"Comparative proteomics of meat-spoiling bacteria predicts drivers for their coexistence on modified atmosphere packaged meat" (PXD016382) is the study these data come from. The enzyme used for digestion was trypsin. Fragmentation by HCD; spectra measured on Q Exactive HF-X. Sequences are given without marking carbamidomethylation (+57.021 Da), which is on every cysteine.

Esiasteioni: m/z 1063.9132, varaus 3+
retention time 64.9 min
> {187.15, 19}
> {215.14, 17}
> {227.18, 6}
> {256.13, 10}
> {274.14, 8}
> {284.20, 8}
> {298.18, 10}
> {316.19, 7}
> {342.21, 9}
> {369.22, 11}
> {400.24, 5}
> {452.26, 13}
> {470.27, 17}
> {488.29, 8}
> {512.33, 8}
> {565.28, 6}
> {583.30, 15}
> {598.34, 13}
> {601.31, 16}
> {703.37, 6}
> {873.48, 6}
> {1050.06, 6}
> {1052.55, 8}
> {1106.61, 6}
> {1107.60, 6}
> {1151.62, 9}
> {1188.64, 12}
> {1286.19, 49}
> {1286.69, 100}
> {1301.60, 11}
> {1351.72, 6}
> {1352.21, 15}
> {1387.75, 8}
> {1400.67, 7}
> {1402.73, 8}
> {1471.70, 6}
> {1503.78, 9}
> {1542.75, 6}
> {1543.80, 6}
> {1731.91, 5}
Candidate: TLTATMPVYLNALAGEGVHVVTVNEYLASR (very likely)
Formula: C142H229N37O44S | Calculated monoisotopic mass: 3188.6540 Da | Matched intensity: 64% | Bonds covered: 9 of 29 | Observed mass: 3188.718 Da | Stretches of unproven order: T1-L2, A4-T5, P7-Y9, N11-V18, H19-V20, T22-R30
Annotation:
> {187.15, 19} <a2>
> {215.14, 17} <b2>
> {227.18, 6} <unassigned>
> {256.13, 10} <int TAT-18>
> {274.14, 8} <int TAT>
> {284.20, 8} <unassigned>
> {298.18, 10} <b3-18>
> {316.19, 7} <b3>
> {342.21, 9} <unassigned>
> {369.22, 11} <b4-18>
> {400.24, 5} <unassigned>
> {452.26, 13} <unassigned>
> {470.27, 17} <b5-18>
> {488.29, 8} <unassigned>
> {512.33, 8} <unassigned>
> {565.28, 6} <unassigned>
> {583.30, 15} <unassigned>
> {598.34, 13} <unassigned>
> {601.31, 16} <b6-18>
> {703.37, 6} <unassigned>
> {873.48, 6} <unassigned>
> {1050.06, 6} <y20^2>
> {1052.55, 8} <y9>
> {1106.61, 6} <y21^2>
> {1107.60, 6} <unassigned>
> {1151.62, 9} <y10>
> {1188.64, 12} <unassigned>
> {1286.19, 49} <y24^2>
> {1286.69, 100} <y24^2 13C>
> {1301.60, 11} <unassigned>
> {1351.72, 6} <y25^2>
> {1352.21, 15} <y25^2 13C>
> {1387.75, 8} <y12>
> {1400.67, 7} <unassigned>
> {1402.73, 8} <unassigned>
> {1471.70, 6} <unassigned>
> {1503.78, 9} <unassigned>
> {1542.75, 6} <unassigned>
> {1543.80, 6} <unassigned>
> {1731.91, 5} <unassigned>